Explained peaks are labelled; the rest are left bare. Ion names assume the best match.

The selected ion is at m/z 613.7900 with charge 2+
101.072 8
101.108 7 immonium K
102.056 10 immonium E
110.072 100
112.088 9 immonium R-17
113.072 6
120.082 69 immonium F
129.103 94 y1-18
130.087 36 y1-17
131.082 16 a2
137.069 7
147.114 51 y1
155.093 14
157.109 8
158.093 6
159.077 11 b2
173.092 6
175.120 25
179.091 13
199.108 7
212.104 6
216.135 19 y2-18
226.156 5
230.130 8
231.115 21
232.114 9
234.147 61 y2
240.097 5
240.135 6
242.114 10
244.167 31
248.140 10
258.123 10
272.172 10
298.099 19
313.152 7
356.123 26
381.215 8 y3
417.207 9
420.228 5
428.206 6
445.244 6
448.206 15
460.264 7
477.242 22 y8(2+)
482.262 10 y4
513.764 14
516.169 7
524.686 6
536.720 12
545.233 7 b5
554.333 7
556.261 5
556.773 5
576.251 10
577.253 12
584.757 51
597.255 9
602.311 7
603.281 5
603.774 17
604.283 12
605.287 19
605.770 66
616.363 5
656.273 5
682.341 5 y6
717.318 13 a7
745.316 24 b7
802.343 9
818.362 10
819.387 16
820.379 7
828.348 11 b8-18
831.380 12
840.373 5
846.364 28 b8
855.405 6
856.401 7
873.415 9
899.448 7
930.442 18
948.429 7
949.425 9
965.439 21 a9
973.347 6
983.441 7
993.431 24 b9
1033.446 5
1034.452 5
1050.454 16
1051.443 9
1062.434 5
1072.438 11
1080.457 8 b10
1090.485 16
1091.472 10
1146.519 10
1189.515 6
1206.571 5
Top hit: ASDDRAETFSK - secure, 99%
Modifications: none | Molecular formula: C50H79N15O21 | Calculated monoisotopic mass: 1225.5575 Da | Error: +6.5 ppm | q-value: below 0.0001 | Protein match: Sec63 complex subunit (CAALFM_C404440WA, Q5A647) | Neutral mass: 1225.565 Da | Order not fixed by the main ion series: A1-S2, D4-R5, A6-E7

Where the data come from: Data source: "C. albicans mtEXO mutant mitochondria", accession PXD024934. The specimen is from Candida albicans. The sample: material: isolated mitochondria; extract: FASP trypsin digest. Enzymatic digestion was performed using trypsin. For these measurements the instrument was LTQ Orbitrap Elite and fragmentation was done by HCD.